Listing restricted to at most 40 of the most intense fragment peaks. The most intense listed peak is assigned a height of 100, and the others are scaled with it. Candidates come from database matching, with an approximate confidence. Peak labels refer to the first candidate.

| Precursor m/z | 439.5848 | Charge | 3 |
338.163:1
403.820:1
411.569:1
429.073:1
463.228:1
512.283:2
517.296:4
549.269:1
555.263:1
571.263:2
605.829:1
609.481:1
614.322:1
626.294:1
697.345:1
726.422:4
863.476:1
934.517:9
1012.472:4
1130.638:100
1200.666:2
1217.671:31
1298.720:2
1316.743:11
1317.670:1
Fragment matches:
y5 726.422
y6 863.476
y7 934.517
y8²⁺ 517.296
y9 1130.638
y10 1217.671
precursor 1316.743
Suggested sequence: VSPVAHK[+86.0368]HLSR
Assignment confidence: strong
Alternative assignments: none in contention
PTMs: hydroxyisobutyrylation on K7 | Chemical formula: C58H97N19O16 | Theoretical neutral mass: 1315.7361 Da | Error: -2.7 ppm | Matched intensity: 86% | Bonds covered: 6 of 10 | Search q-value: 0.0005 | From protein: TBC1 domain family member 10A (Tbc1d10a, P58802) | Residues: 252-262 | Protein's organism: Mus musculus

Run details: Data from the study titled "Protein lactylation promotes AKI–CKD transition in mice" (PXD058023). Derived from Mus musculus. Sample details: material: kidney. The enzyme used for digestion was trypsin. The mass spectrometer was timsTOF Pro. Fragment m/z values are singly charged equivalents where a charge could be assigned, and as recorded otherwise.